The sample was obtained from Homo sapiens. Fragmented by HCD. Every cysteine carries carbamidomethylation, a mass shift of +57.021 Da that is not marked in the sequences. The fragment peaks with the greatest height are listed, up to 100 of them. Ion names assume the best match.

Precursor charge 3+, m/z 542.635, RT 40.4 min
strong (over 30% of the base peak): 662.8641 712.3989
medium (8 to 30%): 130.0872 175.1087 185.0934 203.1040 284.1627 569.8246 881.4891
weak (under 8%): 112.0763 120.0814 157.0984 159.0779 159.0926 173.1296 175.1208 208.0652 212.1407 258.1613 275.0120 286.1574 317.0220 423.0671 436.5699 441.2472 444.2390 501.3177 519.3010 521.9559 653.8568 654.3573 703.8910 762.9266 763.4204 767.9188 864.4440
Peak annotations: y1 at 175.1208; y4 at 501.3177; y8 at 881.4891; y8++ at 441.2472; y9++ at 519.3010; y10++ at 569.8246; y11++ at 662.8641; y12++ at 712.3989; y13++ at 762.9266; b2 at 203.1040; y11-H2O++ at 653.8568; y11-NH3++ at 654.3573; y12-NH3++ at 703.8910; b2-H2O at 185.0934; b3-H2O at 284.1627; a2 at 175.1087; int. VW-CO at 258.1613; int. VW at 286.1574; int. WTR at 444.2390; W immonium at 159.0926
Possible identities:
1. TTVWTRPGPEVLNR: 0.99
PTMs: none
Chemical formula: C72H116N22O21
Intensity explained: 85%
Cleavages seen: 8 of 13